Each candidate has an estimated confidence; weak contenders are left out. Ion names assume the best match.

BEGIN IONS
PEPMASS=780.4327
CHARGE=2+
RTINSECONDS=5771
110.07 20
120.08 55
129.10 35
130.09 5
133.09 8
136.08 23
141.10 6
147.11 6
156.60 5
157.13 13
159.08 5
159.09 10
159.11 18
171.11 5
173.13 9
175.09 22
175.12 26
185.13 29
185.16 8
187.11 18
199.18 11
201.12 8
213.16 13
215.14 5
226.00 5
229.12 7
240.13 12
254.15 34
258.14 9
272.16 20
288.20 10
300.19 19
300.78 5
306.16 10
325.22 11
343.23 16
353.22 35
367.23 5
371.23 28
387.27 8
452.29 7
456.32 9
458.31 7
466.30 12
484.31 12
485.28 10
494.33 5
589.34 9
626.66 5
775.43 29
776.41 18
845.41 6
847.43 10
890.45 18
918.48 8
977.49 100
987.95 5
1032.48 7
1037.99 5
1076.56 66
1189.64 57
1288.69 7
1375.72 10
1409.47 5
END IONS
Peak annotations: y8 (977.49), y9 (1076.56), y10 (1189.64), b4-H2O (353.22), b3-H2O (254.15), b2 (185.13), y6 (775.43), b4 (371.23), y1 (175.12), b3 (272.16), internal SVL (300.19), y7 (890.45), internal SV-CO (159.11), internal SV (187.11), a4 (343.23), internal VL (213.16), a2 (157.13), internal ASV-H2O (240.13), b5 (484.31), b5-H2O (466.30), y2 (288.20), y12 (1375.72), Imm-W (159.09), a5 (456.32), y5 (589.34), internal ASV (258.14), y3 (387.27), internal VL-CO (185.16), y4 (458.31), internal AV (171.11), internal AS (159.08)
Top candidate: LASVLVSDWMAVIR
Confidence: 0.99
Runners-up: none in contention
Elemental formula: C71H118N18O19S
Calculated monoisotopic mass: 1558.8541 Da
Mass error: -2.1 ppm
Explained intensity: 65%
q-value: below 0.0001
Protein: Serine/threonine-protein phosphatase 1 regulatory subunit 10 (PPP1R10, Q96QC0)
Species: Homo sapiens
Precursor neutral mass: 1558.851 Da
Stretches of unproven order: L1-A2

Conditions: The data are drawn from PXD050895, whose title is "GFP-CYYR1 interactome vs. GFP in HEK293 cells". Sample species: Homo sapiens. Cleaved with trypsin. Peptides were fragmented with HCD and the spectra were recorded on Q Exactive HF-X.